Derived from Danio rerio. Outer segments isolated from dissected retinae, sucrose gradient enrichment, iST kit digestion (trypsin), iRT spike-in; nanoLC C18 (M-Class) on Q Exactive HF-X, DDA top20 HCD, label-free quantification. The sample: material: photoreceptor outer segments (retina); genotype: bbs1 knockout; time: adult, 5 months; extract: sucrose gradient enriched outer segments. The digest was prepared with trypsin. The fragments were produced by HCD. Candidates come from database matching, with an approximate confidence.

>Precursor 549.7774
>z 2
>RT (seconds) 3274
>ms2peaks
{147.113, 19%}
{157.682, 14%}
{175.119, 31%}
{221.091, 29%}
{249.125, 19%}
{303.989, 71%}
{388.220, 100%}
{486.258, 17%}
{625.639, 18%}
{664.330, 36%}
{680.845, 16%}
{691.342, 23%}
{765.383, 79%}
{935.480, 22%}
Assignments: 147.113 y1 | 388.220 y4 | 664.330 y6 | 765.383 y7 | 935.480 y9 | 221.091 b2 | 249.125 int. TF
Best hit: YGITFEPGSK
Estimated probability: 99%
Not ruled out: nothing close
Modifications: none
Formula: C51H75N11O16
Monoisotopic mass: 1097.5393 Da
Matched intensity: 62%
Bonds covered: 6 of 9
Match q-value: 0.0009
Source protein: Cadherin-related family member 1a (cdhr1a, Q6B3P0)
Species: Danio rerio
Order not shown by the fragments: F5-E6, P7-S9